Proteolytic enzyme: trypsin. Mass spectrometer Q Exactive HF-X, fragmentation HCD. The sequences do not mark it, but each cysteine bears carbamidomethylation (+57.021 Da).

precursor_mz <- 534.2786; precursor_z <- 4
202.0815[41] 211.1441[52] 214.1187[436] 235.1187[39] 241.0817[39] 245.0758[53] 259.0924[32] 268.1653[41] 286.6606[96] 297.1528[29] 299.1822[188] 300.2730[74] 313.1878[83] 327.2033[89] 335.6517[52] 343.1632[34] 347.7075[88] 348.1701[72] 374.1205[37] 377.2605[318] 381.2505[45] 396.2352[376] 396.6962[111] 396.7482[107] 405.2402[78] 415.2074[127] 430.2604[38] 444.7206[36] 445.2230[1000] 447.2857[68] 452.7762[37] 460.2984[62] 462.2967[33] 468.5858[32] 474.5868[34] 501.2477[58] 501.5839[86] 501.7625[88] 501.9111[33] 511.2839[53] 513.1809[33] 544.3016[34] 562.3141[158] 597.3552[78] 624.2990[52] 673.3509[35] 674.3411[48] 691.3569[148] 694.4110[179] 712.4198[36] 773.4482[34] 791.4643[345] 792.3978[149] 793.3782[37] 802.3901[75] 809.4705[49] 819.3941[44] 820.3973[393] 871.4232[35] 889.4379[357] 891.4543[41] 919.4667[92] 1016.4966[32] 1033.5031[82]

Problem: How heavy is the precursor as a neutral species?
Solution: In daltons, 2133.085, from (m/z − 1.00728) × 4.

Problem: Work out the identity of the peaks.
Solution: y3+ +PVR(+6.02) 377.2605, y5++ +HT(+79.97) 348.1701, y6++ +P 396.6962, y7+ +P 889.4379, y7++ 445.2230, y7+++ 297.1528, y8++ +I 501.7625, y17++++ 501.2477, b4+ 447.2857, b5+ +D 562.3141, b6+ +E 691.3569, b7+ +E 820.3973, b8+ +V 919.4667, b9+ +N 1033.5031, y4-H3PO4+ 460.2984, y5-H3PO4+ 597.3552, y5-H3PO4++ 299.1822, y6-H3PO4+ 694.4110, y6-H3PO4++ 347.7075, y7-H3PO4+ 791.4643, y7-H2O+ 871.4232, y7-H3PO4++ 396.2352, y8-H3PO4++ 452.7762, b4-NH3+ 430.2604, b5-H2O+ 544.3016, b6-H2O+ 673.3509, b7-H2O+ 802.3901, a7+ 792.3978, SN internal 202.0815, IP internal 211.1441, VN internal 214.1187, PH internal 235.1187, EE-H2O internal 241.0817, DE internal 245.0758, EE internal 259.0924, VNV internal 313.1878, NVI internal 327.2033, NLD internal 343.1632, DEE internal 374.1205

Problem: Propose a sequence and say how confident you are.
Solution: K(+4.03)SNLDEEVNVIPPHT(+79.97)PVR(+6.02) [high]